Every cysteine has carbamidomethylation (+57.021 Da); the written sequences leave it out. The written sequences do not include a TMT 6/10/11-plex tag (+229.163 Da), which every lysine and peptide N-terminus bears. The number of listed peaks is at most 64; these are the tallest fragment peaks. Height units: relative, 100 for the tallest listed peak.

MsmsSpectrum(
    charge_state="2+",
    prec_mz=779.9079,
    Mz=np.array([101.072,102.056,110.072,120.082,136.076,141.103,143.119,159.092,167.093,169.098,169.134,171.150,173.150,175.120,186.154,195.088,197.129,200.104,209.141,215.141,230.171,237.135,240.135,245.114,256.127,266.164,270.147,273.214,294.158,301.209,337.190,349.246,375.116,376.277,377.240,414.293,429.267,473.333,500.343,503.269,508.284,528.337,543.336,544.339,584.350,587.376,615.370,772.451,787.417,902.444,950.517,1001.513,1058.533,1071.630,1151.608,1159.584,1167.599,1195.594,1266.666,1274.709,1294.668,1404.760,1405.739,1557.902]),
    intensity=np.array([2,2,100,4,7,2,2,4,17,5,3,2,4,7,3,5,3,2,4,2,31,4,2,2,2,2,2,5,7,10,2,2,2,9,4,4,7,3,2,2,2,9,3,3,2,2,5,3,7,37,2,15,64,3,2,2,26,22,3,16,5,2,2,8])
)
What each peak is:
101.072 imm(Q)
110.072 imm(H)
120.082 imm(F)
167.093 internal GH-CO
195.088 internal GH
209.141 internal HV-CO
230.171 tag ion
237.135 internal HV
273.214 a1
294.158 internal VGH
301.209 b1
375.116 internal SGDD
429.267 b2
500.343 a3
528.337 b3
587.376 a4
615.370 b4
787.417 b6
902.444 b7
1001.513 b8
1058.533 b9
1167.599 a10
1195.594 b10
1266.666 a11
1294.668 b11
First choice: AQVSGDDVGHVVF
Confidence in the match: confident, 99%
Also possible: n/a
Modifications: only the fixed ones | Chemical formula: C66[13C]4H108N17[15N]O22 | Monoisotopic mass: 1557.7990 Da | Bond coverage: 10 of 12 | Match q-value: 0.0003 | Protein match: Beta-ketothiolase BktB (bktB, Q0KBP1) | Specificity: one end was not made by the enzyme

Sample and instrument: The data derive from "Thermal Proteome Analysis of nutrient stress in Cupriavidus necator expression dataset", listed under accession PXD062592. This one is from Cupriavidus necator H16. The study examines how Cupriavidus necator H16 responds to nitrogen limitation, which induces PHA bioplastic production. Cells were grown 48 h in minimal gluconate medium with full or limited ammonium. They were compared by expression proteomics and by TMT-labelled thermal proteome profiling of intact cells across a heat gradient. Sample conditions: strain: H16; material: cells. Enzyme used for proteolysis: trypsin. The data come from Q Exactive. Multiply charged fragments may be listed at their singly charged m/z, since the data were charge-deconvoluted.